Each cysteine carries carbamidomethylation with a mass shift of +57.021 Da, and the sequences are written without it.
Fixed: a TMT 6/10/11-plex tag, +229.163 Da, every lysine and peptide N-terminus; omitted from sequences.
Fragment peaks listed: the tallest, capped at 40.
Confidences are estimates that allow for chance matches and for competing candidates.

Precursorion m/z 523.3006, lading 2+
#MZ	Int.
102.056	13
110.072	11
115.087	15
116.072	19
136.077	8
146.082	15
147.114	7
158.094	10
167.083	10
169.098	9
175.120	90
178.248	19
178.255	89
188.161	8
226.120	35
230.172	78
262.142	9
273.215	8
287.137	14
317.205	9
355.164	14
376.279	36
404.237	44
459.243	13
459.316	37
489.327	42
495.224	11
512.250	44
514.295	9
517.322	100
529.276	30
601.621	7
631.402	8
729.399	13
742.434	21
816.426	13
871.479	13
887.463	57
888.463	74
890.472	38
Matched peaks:
102.056,immonium E
158.094,y(1)-NH3
175.120,y(1)
230.172,whole tag
287.137,y(2)-NH3
317.205,b(1)
355.164,int PQE
404.237,b(2)
489.327,a(3)
512.250,y(4)-NH3
514.295,precursor-H2O++
517.322,b(3)
529.276,y(4)
729.399,y(6)
742.434,b(5)
871.479,b(6)
Peptide matches: {"SSLPQER": "fairly high"}
Chemical formula: C41[13C]4H77N12[15N]O15
Calculated mass: 1044.5767 Da
Backbone bonds with an ion: 5 of 6

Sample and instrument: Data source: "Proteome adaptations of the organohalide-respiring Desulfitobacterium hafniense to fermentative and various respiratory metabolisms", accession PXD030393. Sample organism: Desulfitobacterium hafniense DCB-2. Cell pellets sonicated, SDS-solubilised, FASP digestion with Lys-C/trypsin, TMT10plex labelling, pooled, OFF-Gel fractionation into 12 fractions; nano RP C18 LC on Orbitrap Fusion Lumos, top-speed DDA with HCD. The sample: strain: DCB-2; material: cells; extract: OFF-Gel peptide fraction; fraction: 06. Digestion enzyme: trypsin. The peptide ions were fragmented by HCD; the mass spectrometer was Orbitrap Fusion Lumos.